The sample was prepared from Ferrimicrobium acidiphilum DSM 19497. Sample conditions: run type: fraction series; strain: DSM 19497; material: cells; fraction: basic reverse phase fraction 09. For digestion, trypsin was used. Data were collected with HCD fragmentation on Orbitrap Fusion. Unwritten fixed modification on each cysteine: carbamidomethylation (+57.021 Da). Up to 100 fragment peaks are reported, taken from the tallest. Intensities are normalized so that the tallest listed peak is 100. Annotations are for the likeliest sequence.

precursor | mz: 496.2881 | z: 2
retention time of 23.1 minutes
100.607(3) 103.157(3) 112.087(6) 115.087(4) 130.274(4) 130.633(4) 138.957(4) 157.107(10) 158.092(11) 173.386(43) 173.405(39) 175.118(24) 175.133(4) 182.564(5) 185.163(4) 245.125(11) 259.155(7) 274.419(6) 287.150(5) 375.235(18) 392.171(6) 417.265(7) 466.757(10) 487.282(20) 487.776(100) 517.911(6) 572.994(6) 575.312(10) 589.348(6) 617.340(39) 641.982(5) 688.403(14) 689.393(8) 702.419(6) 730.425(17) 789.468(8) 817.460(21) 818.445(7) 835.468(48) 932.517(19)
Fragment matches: 175.118 is y1+ +R, 375.235 is y3+ +LS, 575.312 is y5+ +AE, 688.403 is y6+ +I, 835.468 is y7+ +F, 417.265 is b3+ +RFI, 617.340 is b5+ +AE, 730.425 is b6+ +L, 817.460 is b7+ +S, 157.107 is y1-H2O+, 158.092 is y1-NH3+, 245.125 is y2-NH3+, 818.445 is y7-NH3+, 287.150 is b2-NH3+, 589.348 is a5+, 487.282 is prec-H2O++, 487.776 is prec-NH3++, 112.087 is immonium R-NH3
Leading candidate: RFIAELSR (very high)
Formula: C44H74N14O12
Monoisotopic mass: 990.5611 Da
Precursor error: +0.6 ppm
Backbone bonds with an ion: 6 of 7
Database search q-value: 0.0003
Protein match: Putative pre-16S rRNA nuclease (yrrK, A0A0D8FY74)
Protein positions: 72-79
Species: Ferrimicrobium acidiphilum
Observed mass: 990.562 Da
Residues whose order the peaks leave open: A4-E5